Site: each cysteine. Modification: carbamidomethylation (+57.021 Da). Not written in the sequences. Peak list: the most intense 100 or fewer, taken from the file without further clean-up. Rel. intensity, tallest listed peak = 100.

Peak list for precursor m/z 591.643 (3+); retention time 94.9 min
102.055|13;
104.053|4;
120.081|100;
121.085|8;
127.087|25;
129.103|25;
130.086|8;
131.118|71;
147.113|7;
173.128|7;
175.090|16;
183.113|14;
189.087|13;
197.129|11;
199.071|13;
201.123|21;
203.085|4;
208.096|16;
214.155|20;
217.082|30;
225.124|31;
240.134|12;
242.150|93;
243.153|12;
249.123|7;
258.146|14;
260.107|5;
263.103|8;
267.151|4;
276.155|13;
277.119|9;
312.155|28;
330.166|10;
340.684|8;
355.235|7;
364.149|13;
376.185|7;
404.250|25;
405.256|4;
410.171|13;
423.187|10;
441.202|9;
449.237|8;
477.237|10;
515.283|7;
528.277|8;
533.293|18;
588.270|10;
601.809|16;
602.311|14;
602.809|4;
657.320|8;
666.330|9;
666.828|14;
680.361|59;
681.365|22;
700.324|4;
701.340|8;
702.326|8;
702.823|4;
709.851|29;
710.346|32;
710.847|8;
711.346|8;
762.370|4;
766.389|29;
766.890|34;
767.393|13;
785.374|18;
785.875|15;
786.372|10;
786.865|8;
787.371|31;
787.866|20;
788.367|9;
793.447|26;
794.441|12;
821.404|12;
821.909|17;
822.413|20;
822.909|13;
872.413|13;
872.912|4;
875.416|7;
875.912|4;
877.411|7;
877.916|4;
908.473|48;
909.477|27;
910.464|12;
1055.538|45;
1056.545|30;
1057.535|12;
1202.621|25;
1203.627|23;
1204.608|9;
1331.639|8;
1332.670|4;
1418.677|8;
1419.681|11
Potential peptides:
1) LQLSEFFDIFEKEK - very high
PTMs: none; Calculated monoisotopic mass: 1771.9033 Da; Matched intensity: 74%; Order not fixed by the main ion series: L1-Q2
Identified fragments:
102.055	immonium E
120.081	immonium F
121.085	immonium F M+1
129.103	y1-H2O
130.086	y1-NH3
147.113	y1
173.128	int(LS-CO)
183.113	int(LS-H2O)
189.087	int(SE-CO)
199.071	int(SE-H2O)
201.123	int(LS)
214.155	a2
217.082	int(SE)
225.124	b2-NH3
242.150	b2
243.153	b2 M+1
249.123	int(EF-CO)
258.146	y2-H2O
263.103	int(FD)
267.151	y4++
276.155	y2
277.119	int(EF)
312.155	int(LSE-H2O)
330.166	int(LSE)
340.684	y5++
355.235	b3
364.149	int(SEF)
376.185	int(FDI)
404.250	y3
405.256	y3 M+1
410.171	int(FFD)
477.237	int(LSEF)
515.283	y4-H2O
528.277	y8++
533.293	y4
601.809	y9++
602.311	y9++ M+1
602.809	y9++ M+2
657.320	y10-H2O++
666.330	y10++
666.828	y10++ M+1
680.361	y5
681.365	y5 M+1
709.851	y11++
710.346	y11++ M+1
710.847	y11++ M+2
711.346	y11++ M+3
766.389	y12++
766.890	y12++ M+1
767.393	y12++ M+2
793.447	y6
821.404	y13-H2O++
821.909	y13-NH3++
822.413	y13-NH3++ M+1
822.909	y13-NH3++ M+2
908.473	y7
909.477	y7 M+1
1055.538	y8
1056.545	y8 M+1
1202.621	y9
1203.627	y9 M+1
1331.639	y10
1418.677	y11
1419.681	y11 M+1

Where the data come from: Sample source (organism): Homo sapiens. Recorded for this sample: extract: whole proteome; method: triplex SILAC (light/medium/heavy), basic reversed-phase fractionation, Q Exactive; silac mix: light DMSO, medium lenalidomide 1 uM, heavy lenalidomide 10 uM; fraction: 02. Peptides were produced with trypsin as the protease. The fragments were produced by HCD.